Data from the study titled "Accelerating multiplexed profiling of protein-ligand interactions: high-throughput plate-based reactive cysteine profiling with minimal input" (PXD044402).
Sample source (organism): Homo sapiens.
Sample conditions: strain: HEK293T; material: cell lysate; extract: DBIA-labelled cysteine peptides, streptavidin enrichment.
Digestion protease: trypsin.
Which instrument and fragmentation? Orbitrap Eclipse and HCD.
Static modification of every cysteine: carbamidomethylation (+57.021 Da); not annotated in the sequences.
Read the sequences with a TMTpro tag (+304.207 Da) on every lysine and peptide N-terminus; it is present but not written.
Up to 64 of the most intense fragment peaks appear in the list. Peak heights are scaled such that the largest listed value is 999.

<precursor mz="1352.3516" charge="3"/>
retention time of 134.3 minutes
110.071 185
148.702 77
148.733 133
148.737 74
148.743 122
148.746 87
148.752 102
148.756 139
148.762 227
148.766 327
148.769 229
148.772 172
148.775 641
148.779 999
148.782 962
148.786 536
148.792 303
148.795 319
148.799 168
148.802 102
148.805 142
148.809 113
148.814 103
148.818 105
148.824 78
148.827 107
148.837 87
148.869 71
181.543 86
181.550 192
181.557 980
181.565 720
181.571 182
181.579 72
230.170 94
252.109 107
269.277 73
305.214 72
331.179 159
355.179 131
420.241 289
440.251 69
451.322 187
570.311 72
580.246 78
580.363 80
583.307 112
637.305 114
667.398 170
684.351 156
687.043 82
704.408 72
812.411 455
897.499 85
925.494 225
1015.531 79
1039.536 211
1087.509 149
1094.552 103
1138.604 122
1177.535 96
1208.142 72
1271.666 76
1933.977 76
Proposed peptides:
1. DYTQINVGNLELSANHNILQIVDVCMESEK	fairly confident, 90%
PTMs: only the fixed ones; Formula: C162[13C]14H286N42[15N]4O58S2; Monoisotopic mass: 4054.0637 Da; Precursor error: -7.6 ppm; Share of listed intensity explained: 21%; Cleavages seen: 13 of 29; Order not fixed by the main ion series: G8-N17, I18-Q20, I21-V24, C25-E27
Interpreted peaks: immonium H (110.071); intact tag (305.214); b1 (420.241); y1 (451.322); y2 (580.363); b2 (583.307); y3 (667.398); b3 (684.351); b4 (812.411); a5 (897.499); b5 (925.494); b6 (1039.536); y6 (1087.509); b17²⁺ (1094.552); b7 (1138.604); b20²⁺ (1271.666)